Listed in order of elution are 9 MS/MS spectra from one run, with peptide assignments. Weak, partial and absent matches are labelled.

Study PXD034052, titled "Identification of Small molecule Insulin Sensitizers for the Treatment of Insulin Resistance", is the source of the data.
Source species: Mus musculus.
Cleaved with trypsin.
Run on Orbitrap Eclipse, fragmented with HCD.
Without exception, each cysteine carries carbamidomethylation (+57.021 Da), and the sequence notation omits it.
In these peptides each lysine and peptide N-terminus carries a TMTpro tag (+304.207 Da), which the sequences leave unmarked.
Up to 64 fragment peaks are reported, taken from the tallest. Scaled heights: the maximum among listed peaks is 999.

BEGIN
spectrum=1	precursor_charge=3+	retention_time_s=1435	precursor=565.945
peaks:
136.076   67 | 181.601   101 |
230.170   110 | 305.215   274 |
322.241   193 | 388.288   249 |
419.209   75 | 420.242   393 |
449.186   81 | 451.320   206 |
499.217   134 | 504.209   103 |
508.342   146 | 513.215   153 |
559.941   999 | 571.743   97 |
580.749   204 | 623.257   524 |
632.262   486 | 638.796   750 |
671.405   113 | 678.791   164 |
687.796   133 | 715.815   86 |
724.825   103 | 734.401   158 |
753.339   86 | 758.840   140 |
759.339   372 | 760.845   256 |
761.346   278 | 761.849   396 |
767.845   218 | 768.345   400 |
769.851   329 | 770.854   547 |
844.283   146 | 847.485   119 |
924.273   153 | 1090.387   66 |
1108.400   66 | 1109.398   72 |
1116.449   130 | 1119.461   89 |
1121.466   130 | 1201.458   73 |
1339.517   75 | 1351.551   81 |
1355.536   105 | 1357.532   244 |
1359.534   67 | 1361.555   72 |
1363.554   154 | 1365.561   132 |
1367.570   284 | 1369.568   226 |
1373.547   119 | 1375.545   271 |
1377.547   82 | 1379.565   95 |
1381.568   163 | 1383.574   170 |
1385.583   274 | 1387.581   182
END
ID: DYFEQYGK and a calcium ion in place of two protons (+37.947 Da), position not fixed by the fragments
Match probability: 0.90
Lower-ranked matches: none
Fragment ions:
ion	m/z
immonium Y	136.076
cleaved tag	305.215
b1	420.242
y1	451.320
y2	508.342
precursor-H2O³⁺	559.941
y7²⁺	638.796
y3	671.405

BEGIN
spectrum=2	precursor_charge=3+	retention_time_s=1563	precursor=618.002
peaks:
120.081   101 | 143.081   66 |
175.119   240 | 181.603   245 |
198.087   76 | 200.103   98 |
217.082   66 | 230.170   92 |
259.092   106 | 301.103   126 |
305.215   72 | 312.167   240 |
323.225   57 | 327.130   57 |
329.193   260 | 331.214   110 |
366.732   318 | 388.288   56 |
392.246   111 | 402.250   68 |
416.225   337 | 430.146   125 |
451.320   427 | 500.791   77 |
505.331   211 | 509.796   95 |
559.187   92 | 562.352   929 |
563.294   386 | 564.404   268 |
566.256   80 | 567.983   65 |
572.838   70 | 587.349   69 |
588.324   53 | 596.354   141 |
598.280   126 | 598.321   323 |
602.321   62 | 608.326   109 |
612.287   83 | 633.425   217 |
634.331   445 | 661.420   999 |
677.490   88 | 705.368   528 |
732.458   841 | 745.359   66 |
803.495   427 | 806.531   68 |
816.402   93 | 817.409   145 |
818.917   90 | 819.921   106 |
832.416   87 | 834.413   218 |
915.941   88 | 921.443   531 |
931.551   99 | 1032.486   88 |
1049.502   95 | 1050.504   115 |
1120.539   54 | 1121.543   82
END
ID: SLGVAAQSEAAFSPGR
Match probability: 0.99
Lower-ranked matches: none
Fragment ions:
ion	m/z
immonium F	120.081
int(AA)	143.081
y1	175.119
y4-NH3²⁺	200.103
int(SE)	217.082
cleaved tag	305.215
y3-NH3	312.167
y3	329.193
b1	392.246
y4	416.225
b2	505.331
b3	562.352
y5	563.294
a4	633.425
y6	634.331
b4	661.420
y7	705.368
b5	732.458
b6	803.495
y8-H2O	816.402
y8	834.413
y9	921.443
b7	931.551
y10	1049.502
y10 M+1	1050.504
y11	1120.539

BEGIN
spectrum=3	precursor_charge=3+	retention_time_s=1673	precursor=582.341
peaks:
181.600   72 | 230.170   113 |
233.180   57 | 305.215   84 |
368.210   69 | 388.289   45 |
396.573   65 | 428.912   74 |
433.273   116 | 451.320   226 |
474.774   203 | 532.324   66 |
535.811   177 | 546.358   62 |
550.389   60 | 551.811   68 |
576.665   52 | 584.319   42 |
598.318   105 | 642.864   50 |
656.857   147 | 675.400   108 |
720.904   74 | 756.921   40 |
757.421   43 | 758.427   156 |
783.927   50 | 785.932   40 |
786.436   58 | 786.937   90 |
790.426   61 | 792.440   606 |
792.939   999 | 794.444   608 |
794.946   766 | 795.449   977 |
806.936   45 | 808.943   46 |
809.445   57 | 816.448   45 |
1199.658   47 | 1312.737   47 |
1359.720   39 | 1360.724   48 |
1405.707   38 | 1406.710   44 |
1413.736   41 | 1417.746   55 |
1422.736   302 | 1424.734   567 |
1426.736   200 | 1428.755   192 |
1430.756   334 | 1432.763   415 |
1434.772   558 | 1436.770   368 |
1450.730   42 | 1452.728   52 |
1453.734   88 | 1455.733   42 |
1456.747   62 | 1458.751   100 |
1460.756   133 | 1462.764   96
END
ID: QIEALQGEVK, carrying a sodium ion in place of a proton (+21.982 Da) at an undetermined site
Match probability: 0.40
Lower-ranked matches: none
Fragment ions:
ion	m/z
cleaved tag	305.215
b1	433.273
y1	451.320
y7²⁺	535.811
b2	546.358
y2	550.389
precursor-NH3³⁺	576.665
b3	675.400
y8	1199.658
y9	1312.737

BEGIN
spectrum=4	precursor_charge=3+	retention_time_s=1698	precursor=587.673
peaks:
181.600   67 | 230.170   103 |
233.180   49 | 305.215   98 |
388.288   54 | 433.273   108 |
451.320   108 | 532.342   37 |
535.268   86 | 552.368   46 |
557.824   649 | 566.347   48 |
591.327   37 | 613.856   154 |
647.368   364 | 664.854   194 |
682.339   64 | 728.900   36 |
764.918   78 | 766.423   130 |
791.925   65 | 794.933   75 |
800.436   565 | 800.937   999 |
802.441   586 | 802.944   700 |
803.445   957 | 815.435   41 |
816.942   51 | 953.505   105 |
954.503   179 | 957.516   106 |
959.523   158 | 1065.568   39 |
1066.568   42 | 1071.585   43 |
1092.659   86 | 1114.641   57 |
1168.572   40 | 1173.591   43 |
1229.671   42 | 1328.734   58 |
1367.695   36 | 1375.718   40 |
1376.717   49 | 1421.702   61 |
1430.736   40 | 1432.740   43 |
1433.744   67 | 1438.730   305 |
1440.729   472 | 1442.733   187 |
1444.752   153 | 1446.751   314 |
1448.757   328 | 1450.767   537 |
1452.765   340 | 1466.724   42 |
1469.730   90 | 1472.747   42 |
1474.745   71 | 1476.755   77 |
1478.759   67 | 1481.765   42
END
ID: QVDGLIQETK, carrying a sodium ion in place of a proton (+21.982 Da) at an undetermined site
Match probability: 0.90
Lower-ranked matches: none
Fragment ions:
ion	m/z
cleaved tag	305.215
b1	433.273
y1	451.320
b2	532.342
y2	552.368
y7²⁺	557.824
b3	647.368
y7	1114.641
y8	1229.671
y9	1328.734

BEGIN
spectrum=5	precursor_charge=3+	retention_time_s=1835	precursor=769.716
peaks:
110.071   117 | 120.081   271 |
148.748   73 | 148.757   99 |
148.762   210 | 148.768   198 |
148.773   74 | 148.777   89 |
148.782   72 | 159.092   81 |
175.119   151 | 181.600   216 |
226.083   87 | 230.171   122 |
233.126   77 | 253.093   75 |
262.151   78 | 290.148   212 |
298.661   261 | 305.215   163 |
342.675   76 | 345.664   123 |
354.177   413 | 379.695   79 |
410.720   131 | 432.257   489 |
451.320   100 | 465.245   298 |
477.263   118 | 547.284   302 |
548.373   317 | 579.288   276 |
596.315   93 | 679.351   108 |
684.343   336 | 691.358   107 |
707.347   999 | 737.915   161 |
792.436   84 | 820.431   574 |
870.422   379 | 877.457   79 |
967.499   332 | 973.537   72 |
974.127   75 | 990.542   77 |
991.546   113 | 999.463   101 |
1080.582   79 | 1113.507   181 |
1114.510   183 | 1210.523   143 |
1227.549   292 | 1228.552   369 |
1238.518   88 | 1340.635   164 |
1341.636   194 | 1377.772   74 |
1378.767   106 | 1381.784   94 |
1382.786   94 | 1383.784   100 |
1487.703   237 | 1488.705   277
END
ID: CNQIFINNEWHDAVSR
Match probability: 0.99
Lower-ranked matches: none
Fragment ions:
ion	m/z
immonium H	110.071
immonium F	120.081
immonium W	159.092
y1	175.119
int(HD)	253.093
y2	262.151
cleaved tag	305.215
y6²⁺	342.675
y4	432.257
b1	465.245
y5	547.284
b2	579.288
a3	679.351
y6	684.343
b3	707.347
a4	792.436
b4	820.431
y7	870.422
b5	967.499
y8	999.463
b6	1080.582
y9	1113.507
y9 M+1	1114.510
y10-NH3	1210.523
y10	1227.549
y10 M+1	1228.552
y11	1340.635
y11 M+1	1341.636
y12	1487.703
y12 M+1	1488.705

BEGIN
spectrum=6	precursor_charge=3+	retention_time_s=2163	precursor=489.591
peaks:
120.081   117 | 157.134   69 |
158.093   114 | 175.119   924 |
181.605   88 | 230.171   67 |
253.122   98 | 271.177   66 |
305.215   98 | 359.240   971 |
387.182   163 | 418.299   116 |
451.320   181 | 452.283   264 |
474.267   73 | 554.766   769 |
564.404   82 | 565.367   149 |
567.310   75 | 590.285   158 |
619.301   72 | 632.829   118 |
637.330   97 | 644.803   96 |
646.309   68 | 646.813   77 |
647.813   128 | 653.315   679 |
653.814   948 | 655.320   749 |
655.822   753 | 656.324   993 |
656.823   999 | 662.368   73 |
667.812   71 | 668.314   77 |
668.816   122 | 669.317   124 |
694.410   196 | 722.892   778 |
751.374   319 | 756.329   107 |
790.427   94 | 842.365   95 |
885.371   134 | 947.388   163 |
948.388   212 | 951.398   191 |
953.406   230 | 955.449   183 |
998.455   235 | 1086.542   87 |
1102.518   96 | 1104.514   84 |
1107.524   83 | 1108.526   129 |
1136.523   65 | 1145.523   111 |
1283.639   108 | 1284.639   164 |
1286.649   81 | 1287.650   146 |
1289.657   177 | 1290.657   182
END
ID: FLENYDAIR, carrying a sodium ion in place of a proton (+21.982 Da) at an undetermined site
Match probability: 0.90
Lower-ranked matches: none
Fragment ions:
ion	m/z
immonium F	120.081
y1-NH3	158.093
y1	175.119
y2-NH3	271.177
cleaved tag	305.215
y3	359.240
b1	452.283
y4	474.267
b2	565.367
y5	637.330
y6	751.374
y7-NH3	885.371
y8-NH3	998.455
b6	1108.526

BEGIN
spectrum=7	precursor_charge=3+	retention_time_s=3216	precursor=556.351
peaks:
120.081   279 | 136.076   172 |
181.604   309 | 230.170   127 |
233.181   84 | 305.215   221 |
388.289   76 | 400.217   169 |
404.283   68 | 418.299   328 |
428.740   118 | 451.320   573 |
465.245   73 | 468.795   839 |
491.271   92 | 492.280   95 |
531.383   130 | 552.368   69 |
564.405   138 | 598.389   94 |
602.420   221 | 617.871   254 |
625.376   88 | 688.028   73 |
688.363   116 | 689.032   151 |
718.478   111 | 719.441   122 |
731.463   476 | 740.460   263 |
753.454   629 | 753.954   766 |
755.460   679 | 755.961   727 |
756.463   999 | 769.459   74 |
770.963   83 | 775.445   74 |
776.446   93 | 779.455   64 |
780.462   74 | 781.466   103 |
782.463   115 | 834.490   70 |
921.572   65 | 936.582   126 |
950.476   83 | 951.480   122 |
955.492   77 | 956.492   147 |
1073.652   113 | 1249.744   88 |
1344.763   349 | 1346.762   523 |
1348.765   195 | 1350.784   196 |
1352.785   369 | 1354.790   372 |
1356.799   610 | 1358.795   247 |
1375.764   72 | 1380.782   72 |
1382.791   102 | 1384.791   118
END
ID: not identified

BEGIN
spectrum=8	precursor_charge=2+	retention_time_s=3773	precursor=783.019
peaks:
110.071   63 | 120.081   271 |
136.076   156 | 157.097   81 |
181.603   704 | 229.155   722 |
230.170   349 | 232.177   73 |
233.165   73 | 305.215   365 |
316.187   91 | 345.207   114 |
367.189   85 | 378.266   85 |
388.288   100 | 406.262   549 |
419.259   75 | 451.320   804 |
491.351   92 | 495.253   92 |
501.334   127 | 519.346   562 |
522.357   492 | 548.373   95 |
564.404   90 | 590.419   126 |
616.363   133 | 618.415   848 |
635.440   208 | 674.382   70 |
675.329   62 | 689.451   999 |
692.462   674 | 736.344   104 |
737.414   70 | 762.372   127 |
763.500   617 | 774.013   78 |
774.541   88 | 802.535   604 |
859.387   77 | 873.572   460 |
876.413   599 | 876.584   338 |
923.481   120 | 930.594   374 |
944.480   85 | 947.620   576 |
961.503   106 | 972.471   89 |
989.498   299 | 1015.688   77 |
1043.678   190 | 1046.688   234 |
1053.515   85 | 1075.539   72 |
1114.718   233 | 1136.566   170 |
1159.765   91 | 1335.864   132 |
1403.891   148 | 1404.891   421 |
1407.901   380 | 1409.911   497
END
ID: TLVALAGLAK
Match probability: 0.99
Lower-ranked matches: none
Fragment ions:
ion	m/z
cleaved tag	305.215
a1	378.266
b1	406.262
y1	451.320
a2	491.351
b2-H2O	501.334
b2	519.346
y2	522.357
a3	590.419
b3	618.415
y3	635.440
b4	689.451
y4	692.462
y5	763.500
precursor-H2O²⁺	774.013
a5	774.541
b5	802.535
b6	873.572
y6	876.584
b7	930.594
y7	947.620
a8	1015.688
b8	1043.678
y8	1046.688
b9	1114.718
y9	1159.765

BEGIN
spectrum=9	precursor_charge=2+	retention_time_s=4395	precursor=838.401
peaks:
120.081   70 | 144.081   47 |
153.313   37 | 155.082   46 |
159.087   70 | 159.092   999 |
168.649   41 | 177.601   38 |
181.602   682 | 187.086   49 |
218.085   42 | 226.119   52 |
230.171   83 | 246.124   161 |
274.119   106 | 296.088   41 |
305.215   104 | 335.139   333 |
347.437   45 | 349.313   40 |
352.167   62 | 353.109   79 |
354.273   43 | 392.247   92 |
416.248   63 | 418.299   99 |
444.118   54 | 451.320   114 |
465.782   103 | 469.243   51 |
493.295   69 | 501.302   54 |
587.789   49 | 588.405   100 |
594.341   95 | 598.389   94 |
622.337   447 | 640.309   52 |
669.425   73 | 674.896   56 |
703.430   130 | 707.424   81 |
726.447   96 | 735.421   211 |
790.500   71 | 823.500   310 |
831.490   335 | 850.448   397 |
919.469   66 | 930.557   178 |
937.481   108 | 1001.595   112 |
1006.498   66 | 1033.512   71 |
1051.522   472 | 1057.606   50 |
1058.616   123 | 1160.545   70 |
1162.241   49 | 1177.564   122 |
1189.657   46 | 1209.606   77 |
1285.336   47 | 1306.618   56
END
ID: STELDSNWSWF
Match probability: 0.99
Lower-ranked matches: none
Fragment ions:
ion	m/z
immonium F	120.081
immonium W	159.092
cleaved tag	305.215
y2	352.167
b1	392.247
b2	493.295
a3	594.341
b3	622.337
a4	707.424
b4	735.421
b5	850.448
b6-H2O	919.469
b6	937.481
b7-H2O	1033.512
b7	1051.522
b9-H2O	1306.618